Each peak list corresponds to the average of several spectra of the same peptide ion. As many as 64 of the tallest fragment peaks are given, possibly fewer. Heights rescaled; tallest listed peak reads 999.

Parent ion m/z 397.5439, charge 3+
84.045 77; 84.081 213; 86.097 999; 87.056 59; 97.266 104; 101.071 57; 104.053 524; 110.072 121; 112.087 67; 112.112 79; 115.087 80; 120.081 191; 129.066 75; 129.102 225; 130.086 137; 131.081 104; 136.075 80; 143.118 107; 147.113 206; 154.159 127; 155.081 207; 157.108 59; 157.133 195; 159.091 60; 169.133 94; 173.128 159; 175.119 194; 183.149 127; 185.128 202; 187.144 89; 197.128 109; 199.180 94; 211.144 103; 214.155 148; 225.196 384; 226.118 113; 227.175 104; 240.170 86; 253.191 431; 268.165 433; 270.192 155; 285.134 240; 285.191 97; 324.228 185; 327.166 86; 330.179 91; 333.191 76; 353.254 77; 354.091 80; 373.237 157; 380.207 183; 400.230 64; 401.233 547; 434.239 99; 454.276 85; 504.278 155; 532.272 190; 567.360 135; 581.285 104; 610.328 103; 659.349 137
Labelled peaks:
147.113	y1
333.191	y2
434.239	y3
659.349	y5
330.179	y5(2+)
270.192	b2
401.233	b3
532.272	b4
129.102	y1-H2O
130.086	y1-NH3
373.237	a3
504.278	a4
327.166	int PQT
84.045	imm(Q-NH3)
84.081	imm(K-NH3)
86.097	imm(L/I)
101.071	imm(Q)
104.053	imm(M)
112.087	imm(R-NH3)
159.091	imm(W)
Best candidate: RIMMPQTWK (firm, 99%)
PTMs: none
Share of listed intensity explained: 42%
Cleavages seen: 6 of 8
Protein match: NADH-quinone oxidoreductase subunit C/D (nuoC, P33599)
Protein positions: 153-161
Organism: Escherichia coli

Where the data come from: Organism(s): Escherichia coli. How were the ions fragmented? By HCD.